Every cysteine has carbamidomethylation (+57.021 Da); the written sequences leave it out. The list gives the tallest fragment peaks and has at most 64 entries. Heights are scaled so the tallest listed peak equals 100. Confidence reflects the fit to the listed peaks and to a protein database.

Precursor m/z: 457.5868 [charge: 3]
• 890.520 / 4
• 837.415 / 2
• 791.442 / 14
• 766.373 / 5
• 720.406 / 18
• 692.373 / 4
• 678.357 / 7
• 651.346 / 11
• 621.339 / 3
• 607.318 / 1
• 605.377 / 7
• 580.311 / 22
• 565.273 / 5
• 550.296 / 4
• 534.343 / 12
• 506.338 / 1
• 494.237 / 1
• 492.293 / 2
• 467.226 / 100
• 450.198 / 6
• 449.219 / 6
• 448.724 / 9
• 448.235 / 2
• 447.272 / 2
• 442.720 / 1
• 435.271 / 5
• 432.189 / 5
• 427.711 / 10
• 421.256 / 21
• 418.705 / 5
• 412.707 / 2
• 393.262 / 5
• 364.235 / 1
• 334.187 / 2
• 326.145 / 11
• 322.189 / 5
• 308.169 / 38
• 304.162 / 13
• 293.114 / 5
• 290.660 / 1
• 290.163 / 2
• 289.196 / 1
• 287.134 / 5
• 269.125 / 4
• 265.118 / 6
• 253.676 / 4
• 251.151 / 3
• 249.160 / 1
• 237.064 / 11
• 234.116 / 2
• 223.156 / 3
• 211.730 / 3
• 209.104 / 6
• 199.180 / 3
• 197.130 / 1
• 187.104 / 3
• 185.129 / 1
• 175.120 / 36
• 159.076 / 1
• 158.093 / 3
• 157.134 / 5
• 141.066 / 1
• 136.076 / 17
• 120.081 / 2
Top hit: VAHIIADAIYER
Confidence: 99%
Molecular formula: C62H99N17O18 | Theoretical neutral mass: 1369.7354 Da | Intensity explained: 77% | Bond coverage: 9 of 11 | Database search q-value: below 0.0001 | Source protein: Tol-Pal system protein TolB (tolB, Q57BI3) | Position in protein: 153-164 | Species: Brucella abortus | Neutral mass: 1369.739 Da | Residues whose order the peaks leave open: V1-H3
Interpreted peaks: 136.08 imm. Y, 157.13 internal IA-CO, 158.09 y1-NH3, 175.12 y1, 185.13 internal IA, 209.10 internal AH, 223.16 internal HI-CO, 234.12 y3^2, 251.15 internal HI, 265.12 internal YE-CO, 287.13 y2-NH3, 290.16 b3-H2O, 290.66 y4^2, 293.11 internal YE, 304.16 y2, 308.17 b3, 322.19 internal AHI, 364.24 internal HII, 393.26 a4, 421.26 b4, 435.27 internal AHII, 449.22 y3-H2O, 450.20 y3-NH3, 467.23 y3, 534.34 b5, 580.31 y4, 605.38 b6, 651.35 y5, 720.41 b7, 766.37 y6, 791.44 b8, 837.42 y7

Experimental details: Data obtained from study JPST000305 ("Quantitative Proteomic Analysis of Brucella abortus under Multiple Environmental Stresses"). Organism(s): Brucella abortus. Recorded for this sample: strain: 104-M; material: cells. Protease: trypsin. The experiment used Q Exactive as its mass spectrometer.